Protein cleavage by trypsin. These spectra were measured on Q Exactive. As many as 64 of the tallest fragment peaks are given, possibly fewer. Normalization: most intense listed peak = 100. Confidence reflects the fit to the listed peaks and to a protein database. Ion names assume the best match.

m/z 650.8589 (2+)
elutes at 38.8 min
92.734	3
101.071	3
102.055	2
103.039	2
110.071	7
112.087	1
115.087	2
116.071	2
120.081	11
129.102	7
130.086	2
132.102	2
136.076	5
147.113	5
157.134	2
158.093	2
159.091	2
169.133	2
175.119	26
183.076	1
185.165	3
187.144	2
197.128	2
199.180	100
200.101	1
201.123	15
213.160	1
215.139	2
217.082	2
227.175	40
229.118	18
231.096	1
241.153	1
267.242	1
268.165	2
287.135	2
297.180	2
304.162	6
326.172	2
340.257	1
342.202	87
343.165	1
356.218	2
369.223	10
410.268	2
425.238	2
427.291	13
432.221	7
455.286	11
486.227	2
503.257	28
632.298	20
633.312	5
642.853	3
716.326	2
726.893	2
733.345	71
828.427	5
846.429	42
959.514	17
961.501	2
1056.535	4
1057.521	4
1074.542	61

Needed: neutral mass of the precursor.
1299.703 Da. Working: subtract the proton mass 1.00728 from the m/z, then multiply by 2.

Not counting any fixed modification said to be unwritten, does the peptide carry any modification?
The answer is no.

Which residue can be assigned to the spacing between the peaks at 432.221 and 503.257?
Gap 71.036: alanine (A), residue mass 71.037.

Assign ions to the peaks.
101.071: imm. Q; 102.055: imm. E; 112.087: imm. R-17; 158.093: y1-17; 175.119: y1; 187.144: int. LT-28; 197.128: int. LT-18; 199.180: a2; 200.101: int. AQ; 201.123: int. ID-28; 215.139: int. LT; 227.175: b2; 229.118: int. ID; 231.096: int. TE; 287.135: y2-17; 304.162: y2; 342.202: b3; 427.291: a4; 432.221: y3; 455.286: b4; 486.227: y4-17; 503.257: y4; 632.298: y5; 716.326: y6-17; 733.345: y6; 828.427: y7-18; 846.429: y7; 959.514: y8; 1056.535: y9-18; 1057.521: y9-17; 1074.542: y9

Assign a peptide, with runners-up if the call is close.
1. LIDLLTEAQER	very strong, 99%

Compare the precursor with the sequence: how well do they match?
Against the calculated m/z of 650.8590, the error is -0.1 ppm.

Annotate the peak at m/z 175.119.
The ion y1 gives the peak at m/z 175.119; it corresponds to the last residue (R), charge 1+.

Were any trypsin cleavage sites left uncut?
No missed cleavages.